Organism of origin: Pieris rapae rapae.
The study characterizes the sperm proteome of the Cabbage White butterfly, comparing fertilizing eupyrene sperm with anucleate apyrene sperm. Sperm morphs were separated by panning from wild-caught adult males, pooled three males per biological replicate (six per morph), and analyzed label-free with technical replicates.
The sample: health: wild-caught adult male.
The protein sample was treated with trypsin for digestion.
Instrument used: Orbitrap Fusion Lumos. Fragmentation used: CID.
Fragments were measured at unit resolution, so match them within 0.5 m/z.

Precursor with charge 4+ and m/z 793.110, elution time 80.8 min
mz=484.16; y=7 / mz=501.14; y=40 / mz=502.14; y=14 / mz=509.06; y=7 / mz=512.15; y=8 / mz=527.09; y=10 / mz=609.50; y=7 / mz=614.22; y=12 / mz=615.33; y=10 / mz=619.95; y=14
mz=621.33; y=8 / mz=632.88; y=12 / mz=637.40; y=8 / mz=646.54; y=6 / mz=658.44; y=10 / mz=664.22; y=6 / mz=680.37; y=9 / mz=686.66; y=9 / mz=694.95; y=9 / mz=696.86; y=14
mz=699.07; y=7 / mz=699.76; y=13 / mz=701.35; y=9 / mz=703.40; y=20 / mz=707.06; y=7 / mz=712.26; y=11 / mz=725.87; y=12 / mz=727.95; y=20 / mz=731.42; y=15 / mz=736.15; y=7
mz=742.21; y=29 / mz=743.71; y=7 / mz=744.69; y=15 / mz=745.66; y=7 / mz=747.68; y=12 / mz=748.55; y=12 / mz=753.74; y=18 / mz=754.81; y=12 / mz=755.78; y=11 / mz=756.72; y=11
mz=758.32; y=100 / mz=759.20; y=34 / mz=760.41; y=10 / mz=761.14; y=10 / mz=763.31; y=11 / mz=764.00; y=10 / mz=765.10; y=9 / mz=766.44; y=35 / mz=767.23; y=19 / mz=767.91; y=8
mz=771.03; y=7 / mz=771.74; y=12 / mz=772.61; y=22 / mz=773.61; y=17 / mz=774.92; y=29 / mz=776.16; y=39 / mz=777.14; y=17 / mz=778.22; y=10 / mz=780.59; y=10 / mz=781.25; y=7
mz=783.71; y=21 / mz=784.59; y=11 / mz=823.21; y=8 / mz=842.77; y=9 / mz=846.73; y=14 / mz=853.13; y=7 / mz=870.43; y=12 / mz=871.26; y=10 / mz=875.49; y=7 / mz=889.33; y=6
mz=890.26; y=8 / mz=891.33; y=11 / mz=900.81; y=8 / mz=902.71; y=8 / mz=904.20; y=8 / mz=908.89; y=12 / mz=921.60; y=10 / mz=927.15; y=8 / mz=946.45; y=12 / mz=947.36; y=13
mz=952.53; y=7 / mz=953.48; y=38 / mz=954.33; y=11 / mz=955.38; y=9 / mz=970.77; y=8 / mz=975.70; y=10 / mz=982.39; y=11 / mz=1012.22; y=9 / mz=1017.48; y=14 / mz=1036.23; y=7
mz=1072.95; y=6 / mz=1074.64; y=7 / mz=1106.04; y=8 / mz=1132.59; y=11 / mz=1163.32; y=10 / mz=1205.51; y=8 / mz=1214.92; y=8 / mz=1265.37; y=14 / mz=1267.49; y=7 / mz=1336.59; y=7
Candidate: IQELC(+57.02)TC(+57.02)EETPYNTGDQIQFQLPNDR (0.90)
PTMs: carbamidomethylation on C5 and carbamidomethylation on C7
Molecular formula: C133H205N37O49S2
Calculated monoisotopic mass: 3168.4128 Da
Bonds covered: 9 of 25
Precursor neutral mass: 3168.411 Da
Order taken from the database: I1-E9, P11-N13, G15-I18, P23-R26
Identified fragments:
501.14 y4
502.14 y4 13C
614.22 y5
742.21 y6
766.44 y13 2+
870.43 b14 2+
889.33 y7
953.48 y16 2+
1017.48 y8
1163.32 b9